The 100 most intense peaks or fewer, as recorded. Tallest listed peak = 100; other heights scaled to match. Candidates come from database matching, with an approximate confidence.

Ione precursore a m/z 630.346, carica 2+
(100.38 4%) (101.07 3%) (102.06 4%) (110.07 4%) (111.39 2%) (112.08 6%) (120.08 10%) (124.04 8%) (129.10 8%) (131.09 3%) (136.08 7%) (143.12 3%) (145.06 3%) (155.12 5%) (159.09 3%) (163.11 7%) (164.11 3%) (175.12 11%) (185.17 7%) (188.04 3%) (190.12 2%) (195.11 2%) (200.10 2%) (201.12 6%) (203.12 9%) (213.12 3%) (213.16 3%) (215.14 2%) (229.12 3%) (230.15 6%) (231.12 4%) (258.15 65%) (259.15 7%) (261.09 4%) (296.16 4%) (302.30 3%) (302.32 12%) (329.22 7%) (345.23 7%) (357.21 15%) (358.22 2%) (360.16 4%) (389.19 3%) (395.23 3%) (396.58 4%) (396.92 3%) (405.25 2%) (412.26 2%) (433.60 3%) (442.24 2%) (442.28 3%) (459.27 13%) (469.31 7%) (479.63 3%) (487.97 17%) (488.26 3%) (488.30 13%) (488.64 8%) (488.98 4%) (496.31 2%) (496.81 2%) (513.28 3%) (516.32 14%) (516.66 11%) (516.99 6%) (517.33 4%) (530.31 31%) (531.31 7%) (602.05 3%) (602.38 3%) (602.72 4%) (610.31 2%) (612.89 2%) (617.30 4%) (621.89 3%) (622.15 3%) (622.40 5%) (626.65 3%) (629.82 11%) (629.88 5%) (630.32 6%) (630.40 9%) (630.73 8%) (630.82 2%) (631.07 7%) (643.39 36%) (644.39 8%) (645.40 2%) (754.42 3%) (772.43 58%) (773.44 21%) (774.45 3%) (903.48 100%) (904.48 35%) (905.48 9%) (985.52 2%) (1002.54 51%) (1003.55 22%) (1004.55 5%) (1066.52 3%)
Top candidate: SGIVMEIANGLR (99%)
Chemical formula: C53H94N16O17S; Calculated mass: 1258.6704 Da; Explained intensity: 65%; Bond coverage: 9 of 11; Termini: one end was not made by the enzyme; Order not shown by the fragments: S1-G2, G10-L11
Fragment annotation: 175.12 [y1 +R]; 345.23 [y3 +GL]; 459.27 [y4 +N]; 530.31 [y5 +A]; 643.39 [y6 +I]; 772.43 [y7 +E]; 903.48 [y8 +M]; 1002.54 [y9 +V]; 145.06 [b2 +SG]; 258.15 [b3 +I]; 357.21 [b4 +V]; 488.26 [b5 +M]; 617.30 [b6 +E]; 442.24 [y4-NH3]; 513.28 [y5-NH3]; 754.42 [y7-H2O]; 985.52 [y9-NH3]; 230.15 [a3]; 329.22 [a4]; 185.17 [internal IV-CO]; 203.12 [internal VM-CO]; 213.16 [internal IV]; 231.12 [internal VM]; 261.09 [internal ME]; 360.16 [internal VME]; 102.06 [imm. E]; 259.15 [b3+i]; 358.22 [b4+i]; 531.31 [y5+i]; 644.39 [y6+i]; 645.40 [y6+2i]; 773.44 [y7+i]; 774.45 [y7+2i]; 904.48 [y8+i]; 905.48 [y8+2i]; 1003.55 [y9+i]; 1004.55 [y9+2i]

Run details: The specimen is from Bos taurus. The sample: material: in vitro matured oocytes (pool of 200). The protease here was trypsin. The mass spectrometer used for acquisition was Q Exactive.